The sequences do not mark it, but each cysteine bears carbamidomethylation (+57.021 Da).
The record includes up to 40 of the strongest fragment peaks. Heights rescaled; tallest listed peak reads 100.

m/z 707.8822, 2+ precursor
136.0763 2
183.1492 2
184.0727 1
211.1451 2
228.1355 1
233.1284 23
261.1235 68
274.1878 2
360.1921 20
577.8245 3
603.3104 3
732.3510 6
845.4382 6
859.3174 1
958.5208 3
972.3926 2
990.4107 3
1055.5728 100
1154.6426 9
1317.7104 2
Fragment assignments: 274.1878 [y2 +VR]; 603.3104 [y5 +AEE]; 732.3510 [y6 +E]; 845.4382 [y7 +L]; 958.5208 [y8 +L]; 1055.5728 [y9 +P]; 1154.6426 [y10 +V]; 577.8245 [y10++]; 1317.7104 [y11 +Y]; 261.1235 [b2 +PY]; 360.1921 [b3 +V]; 233.1284 [a2]; 183.1492 [internal PL-CO]; 211.1451 [internal PL]; 136.0763 [Y immonium]
Candidate peptides: {"PYVPLLEAEEVR": "99%"}
Molecular formula: C65H103N15O20
Monoisotopic mass: 1413.7504 Da
Matched intensity: 97%
Bonds covered: 8 of 11
Source protein: ATP-dependent RNA helicase DHX30 (DHX30, Q7L2E3)
Stretches of unproven order: A8-E10, V11-R12

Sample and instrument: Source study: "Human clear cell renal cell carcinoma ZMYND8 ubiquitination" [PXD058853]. The biological material was derived from Homo sapiens. Conditions of this sample: strain: HEK293T; material: cell lysate immunoprecipitate; genotype: overexpression of tagged ZMYND8, ubiquitin and SPOP. Digestion was done with trypsin. Tandem mass spectra were obtained on LTQ Orbitrap Elite. Fragment m/z values are singly charged equivalents where a charge could be assigned, and as recorded otherwise.